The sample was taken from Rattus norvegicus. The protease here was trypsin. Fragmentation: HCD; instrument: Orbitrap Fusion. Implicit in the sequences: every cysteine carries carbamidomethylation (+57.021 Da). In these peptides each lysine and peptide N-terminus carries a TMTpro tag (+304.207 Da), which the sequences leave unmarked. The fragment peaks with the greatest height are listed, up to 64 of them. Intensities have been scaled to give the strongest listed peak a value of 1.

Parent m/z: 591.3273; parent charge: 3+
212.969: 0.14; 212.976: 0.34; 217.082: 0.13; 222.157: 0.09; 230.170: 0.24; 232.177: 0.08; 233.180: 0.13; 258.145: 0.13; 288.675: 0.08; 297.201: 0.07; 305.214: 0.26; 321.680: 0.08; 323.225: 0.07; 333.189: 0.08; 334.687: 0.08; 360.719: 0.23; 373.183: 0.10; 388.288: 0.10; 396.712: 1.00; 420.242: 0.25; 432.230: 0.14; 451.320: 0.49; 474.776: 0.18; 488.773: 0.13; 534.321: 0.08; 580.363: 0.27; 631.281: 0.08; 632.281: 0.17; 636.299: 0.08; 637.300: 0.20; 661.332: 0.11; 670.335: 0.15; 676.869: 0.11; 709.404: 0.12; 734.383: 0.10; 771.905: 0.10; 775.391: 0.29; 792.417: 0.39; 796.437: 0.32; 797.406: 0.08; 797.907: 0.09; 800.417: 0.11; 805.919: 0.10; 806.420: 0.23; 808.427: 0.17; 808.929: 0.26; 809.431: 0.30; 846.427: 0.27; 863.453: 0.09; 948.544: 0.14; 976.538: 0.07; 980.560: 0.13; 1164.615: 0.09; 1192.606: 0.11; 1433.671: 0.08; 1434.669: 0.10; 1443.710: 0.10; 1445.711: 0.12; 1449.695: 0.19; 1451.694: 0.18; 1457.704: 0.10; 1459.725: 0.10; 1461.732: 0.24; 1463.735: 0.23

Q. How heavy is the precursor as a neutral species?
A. It is 1770.960 Da, since (m/z − 1.00728) × 3 gives that value.

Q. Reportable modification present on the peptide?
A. No, none to report.

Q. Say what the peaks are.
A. 451.320 -> y1; 580.363 -> y2; 709.404 -> y3; 796.437 -> y4; 676.869 -> y9 2+; 420.242 -> b1; 863.453 -> b5; 976.538 -> b6; 1192.606 -> b8; 846.427 -> b5-NH3; 1164.615 -> a8; 305.214 -> intact tag

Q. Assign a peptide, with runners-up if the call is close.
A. {"DSDLQLSEEK": "highly likely"}